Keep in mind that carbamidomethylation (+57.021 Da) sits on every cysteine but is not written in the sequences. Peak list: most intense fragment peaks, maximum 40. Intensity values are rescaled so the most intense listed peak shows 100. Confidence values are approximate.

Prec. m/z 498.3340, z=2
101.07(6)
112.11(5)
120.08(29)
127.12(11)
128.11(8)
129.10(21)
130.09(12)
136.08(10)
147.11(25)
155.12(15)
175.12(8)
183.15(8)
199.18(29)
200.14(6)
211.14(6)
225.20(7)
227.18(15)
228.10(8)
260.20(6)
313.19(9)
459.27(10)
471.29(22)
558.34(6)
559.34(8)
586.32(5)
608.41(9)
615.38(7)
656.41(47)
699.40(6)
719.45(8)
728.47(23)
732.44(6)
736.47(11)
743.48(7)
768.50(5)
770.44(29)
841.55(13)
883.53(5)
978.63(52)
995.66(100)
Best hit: (+26)-KLLLNQLK [90%]
Modifications: an acetaldehyde adduct on the N-terminus | Calculated mass: 994.6539 Da | Precursor error: -0.5 ppm | Intensity explained: 43% | Backbone bonds with an ion: 6 of 7 | Precursor neutral mass: 994.653 Da
Fragment matches:
101.07(6) [immonium Q]
112.11(5) [?]
120.08(29) [?]
127.12(11) [a(1)]
128.11(8) [?]
129.10(21) [y(1)-H2O]
130.09(12) [y(1)-NH3]
136.08(10) [?]
147.11(25) [y(1)]
155.12(15) [b(1)]
175.12(8) [?]
183.15(8) [?]
199.18(29) [?]
200.14(6) [?]
211.14(6) [?]
225.20(7) [?]
227.18(15) [?]
228.10(8) [?]
260.20(6) [y(2)]
313.19(9) [?]
459.27(10) [?]
471.29(22) [?]
558.34(6) [?]
559.34(8) [?]
586.32(5) [?]
608.41(9) [b(5)]
615.38(7) [y(5)]
656.41(47) [?]
699.40(6) [?]
719.45(8) [b(6)-NH3]
728.47(23) [y(6)]
732.44(6) [?]
736.47(11) [b(6)]
743.48(7) [?]
768.50(5) [?]
770.44(29) [?]
841.55(13) [y(7)]
883.53(5) [?]
978.63(52) [?]
995.66(100) [parent]

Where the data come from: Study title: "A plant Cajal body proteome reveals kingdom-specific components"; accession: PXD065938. The specimen is from Nicotiana benthamiana. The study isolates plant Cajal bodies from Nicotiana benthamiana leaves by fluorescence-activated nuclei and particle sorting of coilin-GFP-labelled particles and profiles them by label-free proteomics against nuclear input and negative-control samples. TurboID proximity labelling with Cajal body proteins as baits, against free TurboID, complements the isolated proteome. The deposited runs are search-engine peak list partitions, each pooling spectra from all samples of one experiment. Sample details: material: leaf nuclear fractions and isolated Cajal bodies; extract: fluorescence-activated sorted nuclei and particles, crosslink reversed; method: label-free, Orbitrap Exploris 480, top20 HCD; pooled peak list. For digestion, trypsin was used. Fragments with a clear isotope pattern were recalculated as singly charged ions.